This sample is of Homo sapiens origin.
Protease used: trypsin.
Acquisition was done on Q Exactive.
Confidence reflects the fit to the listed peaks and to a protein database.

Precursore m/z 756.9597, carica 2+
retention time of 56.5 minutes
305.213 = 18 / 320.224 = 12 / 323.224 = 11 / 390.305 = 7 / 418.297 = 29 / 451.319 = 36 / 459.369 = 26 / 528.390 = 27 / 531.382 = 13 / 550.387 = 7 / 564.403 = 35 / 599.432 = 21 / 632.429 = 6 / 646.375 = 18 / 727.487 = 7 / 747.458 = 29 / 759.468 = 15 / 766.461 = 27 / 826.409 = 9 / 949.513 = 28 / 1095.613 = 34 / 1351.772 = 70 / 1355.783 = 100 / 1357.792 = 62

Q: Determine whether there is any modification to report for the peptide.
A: Yes. What should be reported: a TMTpro tag on the N-terminus and a TMTpro tag on K8.

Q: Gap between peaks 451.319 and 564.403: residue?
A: Subtraction gives 113.084, which matches the residue mass of leucine or isoleucine (L/I) (113.084).

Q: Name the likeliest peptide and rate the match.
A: (+304.21)-LLTDSDLK(+304.21) (99%)

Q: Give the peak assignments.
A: 305.213 [tag ion], 390.305 [a(1)], 418.297 [b(1)], 451.319 [y(1)], 531.382 [b(2)], 564.403 [y(2)], 632.429 [b(3)], 747.458 [b(4)], 766.461 [y(4)], 949.513 [b(6)], 1095.613 [y(7)]

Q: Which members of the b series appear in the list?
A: b1, b2, b3, b4 and b6.

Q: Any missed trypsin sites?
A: Count: 0.